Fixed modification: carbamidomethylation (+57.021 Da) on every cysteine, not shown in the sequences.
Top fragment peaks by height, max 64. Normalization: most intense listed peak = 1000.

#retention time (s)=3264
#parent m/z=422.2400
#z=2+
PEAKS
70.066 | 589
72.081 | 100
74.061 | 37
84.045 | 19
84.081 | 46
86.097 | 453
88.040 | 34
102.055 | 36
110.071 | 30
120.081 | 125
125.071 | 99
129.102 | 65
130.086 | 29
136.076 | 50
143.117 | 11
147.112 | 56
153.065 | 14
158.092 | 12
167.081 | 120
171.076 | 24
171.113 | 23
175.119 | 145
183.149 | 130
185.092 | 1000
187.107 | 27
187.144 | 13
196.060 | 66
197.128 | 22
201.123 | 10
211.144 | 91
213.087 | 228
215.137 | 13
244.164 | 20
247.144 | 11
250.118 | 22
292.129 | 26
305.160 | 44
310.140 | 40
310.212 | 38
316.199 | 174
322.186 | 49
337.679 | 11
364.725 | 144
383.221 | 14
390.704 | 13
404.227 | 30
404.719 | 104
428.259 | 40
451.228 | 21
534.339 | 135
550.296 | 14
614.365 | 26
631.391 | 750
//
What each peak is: 175.119 = y1 +R | 322.186 = y2 +F | 534.339 = y4 +IV | 631.391 = y5 +P | 316.199 = y5²⁺ | 364.725 = y6²⁺ +P | 213.087 = b2 +DP | 310.140 = b3 +P | 158.092 = y1-NH3 | 305.160 = y2-NH3 | 404.227 = y3-NH3 | 614.365 = y5-NH3 | 292.129 = b3-H2O | 88.040 = a1 | 185.092 = a2 | 183.149 = internal PI-CO | 211.144 = internal PI | 247.144 = internal VF | 310.212 = internal PIV | 70.066 = imm(P) | 72.081 = imm(V) | 86.097 = imm(L/I) | 120.081 = imm(F)
Sequence: DPPIVFR
Reliability: very strong
Other possibilities: n/a
Mods: none; Elemental formula: C40H62N10O10; Mass error: +0.5 ppm; Matched intensity: 80%; Observed mass: 842.465 Da; Residues the ladder does not order: I4-V5

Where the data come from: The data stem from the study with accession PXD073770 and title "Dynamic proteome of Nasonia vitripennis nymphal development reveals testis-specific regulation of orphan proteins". The biological material was derived from Nasonia vitripennis. The protease used was trypsin. The mass spectrometer was Q Exactive HF.